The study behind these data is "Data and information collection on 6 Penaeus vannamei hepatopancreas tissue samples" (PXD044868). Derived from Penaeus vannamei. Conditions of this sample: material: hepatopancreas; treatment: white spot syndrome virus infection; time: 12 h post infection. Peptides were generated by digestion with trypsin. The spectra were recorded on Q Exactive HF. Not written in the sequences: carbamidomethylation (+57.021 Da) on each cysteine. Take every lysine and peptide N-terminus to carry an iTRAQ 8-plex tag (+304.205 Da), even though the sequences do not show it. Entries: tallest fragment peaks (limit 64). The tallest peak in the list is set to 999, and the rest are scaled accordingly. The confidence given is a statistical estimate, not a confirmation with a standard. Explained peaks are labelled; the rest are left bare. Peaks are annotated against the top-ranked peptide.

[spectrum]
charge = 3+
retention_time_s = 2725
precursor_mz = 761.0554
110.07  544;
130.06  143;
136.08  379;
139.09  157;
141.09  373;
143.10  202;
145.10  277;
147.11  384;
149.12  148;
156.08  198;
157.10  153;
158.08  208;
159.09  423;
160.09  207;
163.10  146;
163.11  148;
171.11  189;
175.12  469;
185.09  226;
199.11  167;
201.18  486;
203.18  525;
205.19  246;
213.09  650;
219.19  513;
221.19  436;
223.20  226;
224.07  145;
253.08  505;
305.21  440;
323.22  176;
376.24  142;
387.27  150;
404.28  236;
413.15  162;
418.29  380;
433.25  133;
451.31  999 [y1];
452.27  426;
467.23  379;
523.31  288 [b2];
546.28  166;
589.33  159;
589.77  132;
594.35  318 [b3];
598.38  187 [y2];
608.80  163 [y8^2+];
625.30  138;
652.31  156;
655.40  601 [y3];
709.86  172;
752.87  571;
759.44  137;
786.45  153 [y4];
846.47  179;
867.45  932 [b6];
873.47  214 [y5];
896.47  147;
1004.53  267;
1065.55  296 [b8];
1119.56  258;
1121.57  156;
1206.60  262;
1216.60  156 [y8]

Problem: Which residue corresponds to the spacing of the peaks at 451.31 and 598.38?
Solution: The match is phenylalanine (F): gap 147.07, residue mass 147.07.

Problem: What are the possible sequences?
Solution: FAATGDPTPDMSMGFK, very high

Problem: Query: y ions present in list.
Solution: y1, y2, y3, y4, y5 and y8.